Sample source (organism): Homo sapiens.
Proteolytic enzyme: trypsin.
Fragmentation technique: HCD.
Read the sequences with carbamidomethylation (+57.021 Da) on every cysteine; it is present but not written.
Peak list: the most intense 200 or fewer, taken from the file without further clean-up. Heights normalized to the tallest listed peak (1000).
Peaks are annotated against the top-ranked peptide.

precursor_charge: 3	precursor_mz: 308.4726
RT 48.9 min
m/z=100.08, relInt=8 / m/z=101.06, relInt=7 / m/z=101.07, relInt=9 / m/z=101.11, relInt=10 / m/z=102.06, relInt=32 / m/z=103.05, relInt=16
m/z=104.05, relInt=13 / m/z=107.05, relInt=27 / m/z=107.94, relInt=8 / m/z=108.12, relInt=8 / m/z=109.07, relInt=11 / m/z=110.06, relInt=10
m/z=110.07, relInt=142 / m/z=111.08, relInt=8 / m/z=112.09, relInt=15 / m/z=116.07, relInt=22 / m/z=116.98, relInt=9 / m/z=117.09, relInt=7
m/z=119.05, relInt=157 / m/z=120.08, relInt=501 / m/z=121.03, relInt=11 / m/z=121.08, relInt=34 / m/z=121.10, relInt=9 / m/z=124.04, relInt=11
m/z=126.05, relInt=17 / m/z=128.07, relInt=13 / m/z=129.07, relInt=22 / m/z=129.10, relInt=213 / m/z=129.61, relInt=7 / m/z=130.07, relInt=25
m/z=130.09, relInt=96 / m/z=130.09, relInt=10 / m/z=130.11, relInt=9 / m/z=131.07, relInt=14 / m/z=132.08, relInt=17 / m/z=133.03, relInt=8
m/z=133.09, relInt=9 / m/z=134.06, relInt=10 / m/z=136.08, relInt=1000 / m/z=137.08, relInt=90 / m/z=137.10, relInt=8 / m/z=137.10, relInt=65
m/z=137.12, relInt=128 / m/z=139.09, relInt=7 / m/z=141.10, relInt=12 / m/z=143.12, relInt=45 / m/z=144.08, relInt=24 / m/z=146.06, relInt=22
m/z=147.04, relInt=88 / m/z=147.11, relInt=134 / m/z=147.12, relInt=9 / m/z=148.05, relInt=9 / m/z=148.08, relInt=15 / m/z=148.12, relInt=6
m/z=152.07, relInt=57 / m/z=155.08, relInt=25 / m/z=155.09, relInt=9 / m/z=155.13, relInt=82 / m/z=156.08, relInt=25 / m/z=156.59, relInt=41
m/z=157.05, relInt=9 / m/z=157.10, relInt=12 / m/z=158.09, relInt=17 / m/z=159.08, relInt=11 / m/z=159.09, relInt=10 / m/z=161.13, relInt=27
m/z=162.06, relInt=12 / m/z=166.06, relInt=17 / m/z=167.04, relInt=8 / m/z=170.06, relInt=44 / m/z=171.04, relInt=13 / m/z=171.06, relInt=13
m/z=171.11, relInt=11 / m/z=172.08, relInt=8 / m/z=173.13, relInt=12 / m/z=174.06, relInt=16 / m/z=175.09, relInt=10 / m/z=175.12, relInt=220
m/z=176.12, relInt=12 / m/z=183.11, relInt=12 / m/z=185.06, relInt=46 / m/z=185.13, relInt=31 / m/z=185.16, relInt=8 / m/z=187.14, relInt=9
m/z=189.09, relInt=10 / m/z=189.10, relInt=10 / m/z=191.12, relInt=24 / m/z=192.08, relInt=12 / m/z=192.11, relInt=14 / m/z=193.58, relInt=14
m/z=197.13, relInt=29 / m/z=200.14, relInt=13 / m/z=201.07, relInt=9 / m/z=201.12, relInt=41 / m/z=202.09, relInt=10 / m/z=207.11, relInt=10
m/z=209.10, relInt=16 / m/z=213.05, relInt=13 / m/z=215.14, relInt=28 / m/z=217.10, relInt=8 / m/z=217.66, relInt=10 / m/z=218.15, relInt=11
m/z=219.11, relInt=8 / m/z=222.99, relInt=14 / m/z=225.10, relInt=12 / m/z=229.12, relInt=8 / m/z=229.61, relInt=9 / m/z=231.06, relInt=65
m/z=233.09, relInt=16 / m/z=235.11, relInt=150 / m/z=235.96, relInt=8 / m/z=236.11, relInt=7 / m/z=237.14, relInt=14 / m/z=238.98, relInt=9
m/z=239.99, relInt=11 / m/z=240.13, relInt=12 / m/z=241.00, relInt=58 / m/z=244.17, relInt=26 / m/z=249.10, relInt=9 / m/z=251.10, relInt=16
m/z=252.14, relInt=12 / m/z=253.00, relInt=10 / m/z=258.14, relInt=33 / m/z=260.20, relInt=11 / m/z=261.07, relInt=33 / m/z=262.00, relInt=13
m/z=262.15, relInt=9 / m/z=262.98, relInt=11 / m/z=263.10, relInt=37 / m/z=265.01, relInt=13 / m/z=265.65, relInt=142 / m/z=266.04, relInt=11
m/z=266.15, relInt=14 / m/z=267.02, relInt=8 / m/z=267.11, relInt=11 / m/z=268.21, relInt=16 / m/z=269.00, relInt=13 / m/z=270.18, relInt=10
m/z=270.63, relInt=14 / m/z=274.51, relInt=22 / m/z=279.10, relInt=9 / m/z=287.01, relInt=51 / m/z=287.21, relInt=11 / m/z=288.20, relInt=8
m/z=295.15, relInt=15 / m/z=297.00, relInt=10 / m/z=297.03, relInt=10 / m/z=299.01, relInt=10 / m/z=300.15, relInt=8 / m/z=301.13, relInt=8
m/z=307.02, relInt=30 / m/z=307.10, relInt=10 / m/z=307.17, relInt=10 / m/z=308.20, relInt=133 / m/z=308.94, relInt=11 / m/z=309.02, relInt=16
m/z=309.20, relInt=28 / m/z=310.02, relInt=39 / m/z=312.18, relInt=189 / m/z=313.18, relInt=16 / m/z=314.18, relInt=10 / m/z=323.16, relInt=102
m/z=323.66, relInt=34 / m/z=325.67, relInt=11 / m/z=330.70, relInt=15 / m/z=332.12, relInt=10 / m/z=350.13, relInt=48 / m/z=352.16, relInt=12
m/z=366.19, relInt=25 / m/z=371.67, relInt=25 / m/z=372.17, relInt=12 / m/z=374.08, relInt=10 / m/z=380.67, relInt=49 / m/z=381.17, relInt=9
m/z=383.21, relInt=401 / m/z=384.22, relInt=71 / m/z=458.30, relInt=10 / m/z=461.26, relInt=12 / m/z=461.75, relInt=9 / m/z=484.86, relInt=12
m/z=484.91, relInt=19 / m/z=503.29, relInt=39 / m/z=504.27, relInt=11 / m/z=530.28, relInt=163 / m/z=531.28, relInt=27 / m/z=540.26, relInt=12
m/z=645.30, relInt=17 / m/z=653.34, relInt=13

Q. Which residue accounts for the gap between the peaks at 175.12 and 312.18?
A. Spacing 137.06 -> histidine (H), residue mass 137.06.

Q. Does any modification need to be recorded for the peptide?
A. Yes. Modification entry: deamidation on N3.

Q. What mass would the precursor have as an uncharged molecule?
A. It comes to 922.396 Da, via (m/z − 1.00728) × 3.

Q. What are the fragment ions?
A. y1 at 175.12, y2 at 312.18, y2++ at 156.59, y3 at 383.21, y3++ at 192.11, y4 at 530.28, y4++ at 265.65, y5 at 645.30, y5++ at 323.16, y6++ at 380.67, b2 at 279.10, y1-NH3 at 158.09, y2-NH3 at 295.15, y3-NH3 at 366.19, y6-H2O++ at 371.67, a2 at 251.10, internal FA-CO at 191.12, internal AH at 209.10, internal FA at 219.11, internal DN[+0.9840] at 231.06, internal N[+0.9840]F-CO at 235.11, internal N[+0.9840]F at 263.10, imm(H) at 110.07, imm(R-NH3) at 112.09, imm(F) at 120.08, imm(Y) at 136.08, imm(H) isotope at 111.08, imm(F) isotope at 121.08, imm(Y) isotope at 137.08, y1 isotope at 176.12, internal N[+0.9840]F-CO isotope at 236.11, y4++ isotope at 266.15, y2 isotope at 313.18, y5++ isotope at 323.66, y6++ isotope at 381.17, y3 isotope at 384.22, y4 isotope at 531.28

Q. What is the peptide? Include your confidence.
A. YDN[+0.9840]FAHR
Estimated confidence: 99%
Lower-ranked matches: none in contention

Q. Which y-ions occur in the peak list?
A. y1, y2, y3, y4, y5 and y6.